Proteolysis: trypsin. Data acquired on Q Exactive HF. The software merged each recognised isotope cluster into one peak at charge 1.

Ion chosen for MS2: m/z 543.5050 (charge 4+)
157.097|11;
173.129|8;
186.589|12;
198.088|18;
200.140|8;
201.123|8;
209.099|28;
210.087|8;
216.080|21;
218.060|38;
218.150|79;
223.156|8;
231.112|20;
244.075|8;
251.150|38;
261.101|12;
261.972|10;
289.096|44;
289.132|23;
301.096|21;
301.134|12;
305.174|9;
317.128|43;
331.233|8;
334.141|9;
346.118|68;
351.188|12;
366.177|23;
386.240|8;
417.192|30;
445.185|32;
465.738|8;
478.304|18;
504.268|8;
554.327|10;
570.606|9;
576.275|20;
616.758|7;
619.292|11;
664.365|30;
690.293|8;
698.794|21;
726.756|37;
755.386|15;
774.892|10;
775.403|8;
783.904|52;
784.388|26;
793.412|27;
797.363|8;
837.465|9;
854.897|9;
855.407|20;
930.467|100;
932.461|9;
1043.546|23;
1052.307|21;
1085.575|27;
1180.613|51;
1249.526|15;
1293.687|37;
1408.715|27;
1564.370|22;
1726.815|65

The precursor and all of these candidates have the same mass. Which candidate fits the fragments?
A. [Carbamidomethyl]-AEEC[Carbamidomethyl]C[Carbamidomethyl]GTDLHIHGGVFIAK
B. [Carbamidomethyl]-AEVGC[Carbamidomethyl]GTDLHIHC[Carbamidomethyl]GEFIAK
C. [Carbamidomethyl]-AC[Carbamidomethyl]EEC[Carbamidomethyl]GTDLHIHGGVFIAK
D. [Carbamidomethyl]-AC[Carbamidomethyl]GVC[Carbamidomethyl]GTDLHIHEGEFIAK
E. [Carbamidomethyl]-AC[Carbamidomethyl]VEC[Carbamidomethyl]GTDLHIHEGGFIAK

Candidate D.

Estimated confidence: 85%
Identified fragments: 218.150 (y2), 331.233 (y3), 478.304 (y4), 664.365 (y6), 793.412 (y7), 930.467 (y8), 465.738 (y8++), 1043.546 (y9), 1180.613 (y10), 1293.687 (y11), 1408.715 (y12), 755.386 (y13++), 783.904 (y14++), 1726.815 (y15), 576.275 (y15+++), 289.096 (b2), 346.118 (b3), 445.185 (b4), 200.140 (y2-H2O), 201.123 (y2-NH3), 775.403 (y7-H2O), 774.892 (y14-H2O++), 854.897 (y15-H2O++), 855.407 (y15-NH3++), 261.101 (a2), 417.192 (a4), 157.097 (int GV), 218.060 (int C[Carbamidomethyl]G), 223.156 (int LH-CO), 251.150 (int LH), 317.128 (int C[Carbamidomethyl]GV), 334.141 (int GEF), 366.177 (int DLH)